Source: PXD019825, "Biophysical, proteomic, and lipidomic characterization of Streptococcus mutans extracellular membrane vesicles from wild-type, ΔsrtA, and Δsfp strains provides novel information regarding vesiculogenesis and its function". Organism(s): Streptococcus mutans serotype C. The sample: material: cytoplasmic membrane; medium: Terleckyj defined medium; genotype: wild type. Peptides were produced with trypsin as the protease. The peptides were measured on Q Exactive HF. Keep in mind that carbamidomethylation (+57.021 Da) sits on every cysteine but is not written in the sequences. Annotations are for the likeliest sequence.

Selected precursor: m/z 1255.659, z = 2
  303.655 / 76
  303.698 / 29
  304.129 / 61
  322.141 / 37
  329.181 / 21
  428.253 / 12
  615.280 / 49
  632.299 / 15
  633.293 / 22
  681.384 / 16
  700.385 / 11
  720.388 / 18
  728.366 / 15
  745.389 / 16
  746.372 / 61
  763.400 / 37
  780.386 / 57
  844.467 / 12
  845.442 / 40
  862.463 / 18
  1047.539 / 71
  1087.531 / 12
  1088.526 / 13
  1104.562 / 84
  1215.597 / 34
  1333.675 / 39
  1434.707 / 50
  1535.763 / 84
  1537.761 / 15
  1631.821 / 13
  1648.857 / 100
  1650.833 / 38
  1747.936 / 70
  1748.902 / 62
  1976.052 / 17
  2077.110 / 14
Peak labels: 304.129: b3-H2O; 322.141: b3; 329.181: int. ITN; 632.299: b6-H2O; 633.293: b6-NH3; 745.389: b7-H2O; 746.372: b7-NH3; 763.400: b7; 780.386: y7; 844.467: b8-H2O; 845.442: b8-NH3; 862.463: b8; 1047.539: y10; 1087.531: y11-NH3; 1088.526: y11-NH3 M+1; 1104.562: y11; 1215.597: y12-NH3; 1333.675: y13; 1434.707: y14; 1535.763: y15; 1631.821: y16-NH3; 1648.857: y16; 1747.936: y17
Sequence: GTYITNLVLTTTQGPGIKVDANSF, 90%
Calculated mass: 2509.3064 Da; Backbone bonds with an ion: 9 of 23; From protein: Large ribosomal subunit protein uL1 (rplA, Q8DSY0); Protein positions: 206-229; Neutral mass: 2509.303 Da; Order not fixed by the main ion series: G1-Y3, I4-L7, T12-Q13, P15-I17, K18-F24